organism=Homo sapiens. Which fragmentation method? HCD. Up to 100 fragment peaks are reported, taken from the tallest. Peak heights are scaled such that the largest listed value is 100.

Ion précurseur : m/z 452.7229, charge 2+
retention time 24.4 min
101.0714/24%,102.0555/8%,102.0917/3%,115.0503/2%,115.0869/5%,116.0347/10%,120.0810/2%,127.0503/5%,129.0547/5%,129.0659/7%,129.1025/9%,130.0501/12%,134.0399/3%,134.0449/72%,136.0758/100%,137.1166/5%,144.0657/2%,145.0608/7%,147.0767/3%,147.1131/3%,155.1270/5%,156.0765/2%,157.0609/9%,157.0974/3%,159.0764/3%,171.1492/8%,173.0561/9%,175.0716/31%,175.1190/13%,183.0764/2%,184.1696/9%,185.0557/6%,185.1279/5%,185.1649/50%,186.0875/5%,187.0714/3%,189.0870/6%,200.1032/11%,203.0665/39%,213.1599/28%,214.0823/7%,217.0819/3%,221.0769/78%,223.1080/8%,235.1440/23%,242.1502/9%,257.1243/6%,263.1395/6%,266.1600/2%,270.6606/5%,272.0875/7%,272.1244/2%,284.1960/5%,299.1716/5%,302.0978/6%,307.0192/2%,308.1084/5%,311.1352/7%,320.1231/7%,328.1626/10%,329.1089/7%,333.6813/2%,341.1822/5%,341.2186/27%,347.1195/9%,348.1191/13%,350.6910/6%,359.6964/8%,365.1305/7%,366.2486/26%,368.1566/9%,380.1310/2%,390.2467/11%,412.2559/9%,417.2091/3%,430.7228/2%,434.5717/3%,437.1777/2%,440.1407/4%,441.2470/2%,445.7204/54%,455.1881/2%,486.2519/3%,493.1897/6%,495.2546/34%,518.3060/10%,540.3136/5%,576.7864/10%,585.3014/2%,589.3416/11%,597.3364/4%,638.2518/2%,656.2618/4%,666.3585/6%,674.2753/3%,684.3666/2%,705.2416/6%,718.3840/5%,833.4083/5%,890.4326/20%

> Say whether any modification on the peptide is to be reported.
No, none to report.

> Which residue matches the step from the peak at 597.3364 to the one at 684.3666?
Observed difference: 87.0302. Matching residue: serine (S). Residue mass: 87.0320.

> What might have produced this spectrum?
VLQAQGSSD - 99%

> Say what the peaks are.
101.0714 [imm. Q], 116.0347 [y1-H2O], 134.0449 [y1], 185.1649 [a2], 203.0665 [y2-H2O], 213.1599 [b2], 221.0769 [y2], 257.1243 [int. AQG], 308.1084 [y3], 328.1626 [int. QAQ], 341.2186 [b3], 347.1195 [y4-H2O], 365.1305 [y4], 412.2559 [b4], 441.2470 [int. LQAQ], 493.1897 [y5], 540.3136 [b5], 597.3364 [b6], 666.3585 [b7-H2O], 674.2753 [y7-H2O], 684.3666 [b7]

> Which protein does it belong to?
Mitochondrial import receptor subunit TOM34 (TOMM34, Q15785), residues 38 to 46.

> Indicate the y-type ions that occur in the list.
y1, y2, y3, y4 and y5.